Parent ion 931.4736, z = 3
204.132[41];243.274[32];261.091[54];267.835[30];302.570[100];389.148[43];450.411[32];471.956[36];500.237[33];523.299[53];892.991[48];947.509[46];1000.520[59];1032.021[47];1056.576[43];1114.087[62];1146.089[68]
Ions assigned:
1032.021: y(18)++
1146.089: y(20)++ +DL
261.091: b(2) +(ac)-AM(ox)
389.148: b(3) +Q
Interpretation: (ac)-AM(ox)QLDLSQASVM(ox)KDEQGRPFIVVR
Conf.: possible
Precursor neutral mass: 2791.399 Da

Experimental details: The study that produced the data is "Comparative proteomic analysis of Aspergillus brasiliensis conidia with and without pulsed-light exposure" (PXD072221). In terms of species, the sample is from Aspergillus brasiliensis CBS 101740. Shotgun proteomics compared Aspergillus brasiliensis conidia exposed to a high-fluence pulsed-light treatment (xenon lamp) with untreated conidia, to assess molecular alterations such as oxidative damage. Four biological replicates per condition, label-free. Experimental condition: strain: CBS 101740; material: conidia; treatment: pulsed light; dose: 1.24 J/cm2. Digestion protease: trypsin. The data come from Q Exactive HF.